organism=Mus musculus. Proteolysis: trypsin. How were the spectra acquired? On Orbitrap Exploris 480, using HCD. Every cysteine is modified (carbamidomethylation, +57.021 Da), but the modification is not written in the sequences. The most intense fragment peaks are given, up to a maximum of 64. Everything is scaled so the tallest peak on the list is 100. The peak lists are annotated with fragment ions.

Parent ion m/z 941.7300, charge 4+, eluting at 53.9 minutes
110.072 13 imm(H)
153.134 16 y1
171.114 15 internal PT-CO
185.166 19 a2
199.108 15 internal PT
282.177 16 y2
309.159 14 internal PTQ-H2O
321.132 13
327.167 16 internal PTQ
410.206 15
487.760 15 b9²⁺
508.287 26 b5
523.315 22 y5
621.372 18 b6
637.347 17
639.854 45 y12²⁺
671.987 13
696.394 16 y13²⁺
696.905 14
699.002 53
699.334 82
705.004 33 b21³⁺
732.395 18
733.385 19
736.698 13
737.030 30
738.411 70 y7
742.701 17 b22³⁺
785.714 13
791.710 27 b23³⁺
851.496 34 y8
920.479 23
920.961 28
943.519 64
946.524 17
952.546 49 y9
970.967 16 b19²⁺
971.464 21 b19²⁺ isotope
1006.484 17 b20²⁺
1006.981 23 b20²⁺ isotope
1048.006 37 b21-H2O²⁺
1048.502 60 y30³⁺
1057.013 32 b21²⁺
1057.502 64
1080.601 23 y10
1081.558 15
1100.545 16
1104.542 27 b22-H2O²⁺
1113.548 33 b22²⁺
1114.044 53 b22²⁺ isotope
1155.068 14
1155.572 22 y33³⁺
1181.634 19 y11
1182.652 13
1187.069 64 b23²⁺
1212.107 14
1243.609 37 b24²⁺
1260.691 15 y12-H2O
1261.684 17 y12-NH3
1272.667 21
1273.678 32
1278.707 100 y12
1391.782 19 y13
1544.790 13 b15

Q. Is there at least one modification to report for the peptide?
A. Yes. Modification entry: oxidation on M23 and a heavy SILAC label on K36.

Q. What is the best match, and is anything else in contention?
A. VISHAISEHVEDAGVHSGDATLM[+15.9949]LPTQTISQGAIEK[+6.0201]
ID confidence: 99%